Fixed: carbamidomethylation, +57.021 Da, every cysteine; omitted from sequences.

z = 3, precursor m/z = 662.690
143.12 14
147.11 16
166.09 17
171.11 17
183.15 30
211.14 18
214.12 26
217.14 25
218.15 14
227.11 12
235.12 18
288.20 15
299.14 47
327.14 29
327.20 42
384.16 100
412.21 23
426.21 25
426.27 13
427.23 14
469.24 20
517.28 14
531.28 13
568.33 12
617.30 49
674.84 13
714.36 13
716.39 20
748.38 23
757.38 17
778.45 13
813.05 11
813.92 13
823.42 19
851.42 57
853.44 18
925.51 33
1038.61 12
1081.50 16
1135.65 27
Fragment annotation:
- 147.11: y_1+
- 218.15: y_2+
- 778.45: y_8+
- 925.51: y_9+
- 1038.61: y_10+
- 1135.65: y_11+
- 568.33: y_11++
- 617.30: b_5+
- 714.36: b_6+
- 851.42: b_7+
- 426.21: b_7++
- 531.28: b_9++
- 757.38: b_13++
- 813.92: b_14++
- 227.11: b_2-NH3+
- 674.84: b_12-H2O++
- 748.38: b_13-H2O++
- 823.42: a_7+
- 214.12: internal-AAA
- 327.20: internal-IAAA
Proposed peptides: {"SRPFEPHPLFASFIAAAK": "99%"}
Formula: C95H140N24O23 | Calculated mass: 1985.0523 Da | Intensity explained: 48% | Backbone bonds with an ion: 10 of 17 | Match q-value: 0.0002 | Neutral mass: 1985.048 Da

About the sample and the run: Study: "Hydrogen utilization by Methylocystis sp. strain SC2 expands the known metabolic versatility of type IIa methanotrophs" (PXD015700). Sample species: Methylocystis hydrogenophila. Sample conditions: strain: SC2; material: cells. Proteolytic enzyme: trypsin. MS/MS acquired on Q Exactive.